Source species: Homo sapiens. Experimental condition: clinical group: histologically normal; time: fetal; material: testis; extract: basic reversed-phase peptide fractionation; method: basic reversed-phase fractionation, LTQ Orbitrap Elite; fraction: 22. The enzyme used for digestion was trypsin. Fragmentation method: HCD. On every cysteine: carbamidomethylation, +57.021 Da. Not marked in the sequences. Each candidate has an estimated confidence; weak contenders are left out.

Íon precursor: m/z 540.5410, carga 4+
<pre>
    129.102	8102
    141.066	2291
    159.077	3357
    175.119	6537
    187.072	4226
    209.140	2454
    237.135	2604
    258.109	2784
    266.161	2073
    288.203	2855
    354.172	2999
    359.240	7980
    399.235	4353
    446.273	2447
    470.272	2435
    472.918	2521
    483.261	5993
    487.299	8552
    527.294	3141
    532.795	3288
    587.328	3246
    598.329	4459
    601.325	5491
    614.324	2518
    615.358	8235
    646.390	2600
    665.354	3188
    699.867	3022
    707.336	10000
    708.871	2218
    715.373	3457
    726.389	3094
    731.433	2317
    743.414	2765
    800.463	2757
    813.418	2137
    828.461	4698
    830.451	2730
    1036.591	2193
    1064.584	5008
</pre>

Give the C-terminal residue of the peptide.
It is arginine (R).

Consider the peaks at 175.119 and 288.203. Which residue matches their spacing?
Observed difference: 113.084. Matching residue: leucine or isoleucine (L/I). Residue mass: 113.084.

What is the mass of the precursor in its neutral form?
With 1.00728 as the proton mass, (m/z − 1.00728) × 4 = 2158.135 Da.

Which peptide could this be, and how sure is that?
RLEQSTLHVHQSQQQALR, probability 0.99

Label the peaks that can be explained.
* 175.119 = y1
* 209.140 = int. HV-28
* 237.135 = int. HV
* 258.109 = int. EQ
* 288.203 = y2
* 359.240 = y3
* 399.235 = b3
* 470.272 = y4-17
* 472.918 = b12^3
* 483.261 = b8^2
* 487.299 = y4
* 527.294 = b4
* 532.795 = b9^2
* 598.329 = y5-17
* 601.325 = b10^2
* 614.324 = b5
* 615.358 = y5
* 665.354 = b11^2
* 699.867 = b12-18^2
* 708.871 = b12^2
* 715.373 = b6
* 726.389 = y6-17
* 743.414 = y6
* 800.463 = a7
* 813.418 = y7-17
* 828.461 = b7
* 830.451 = y7
* 1036.591 = a9
* 1064.584 = b9

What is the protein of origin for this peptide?
GH3 domain-containing protein (GHDC, Q8N2G8), residues 54 to 71.

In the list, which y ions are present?
y1, y2, y3, y4, y5, y6 and y7.

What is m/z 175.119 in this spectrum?
m/z 175.119 = y1; the last residue (R), charge 1+.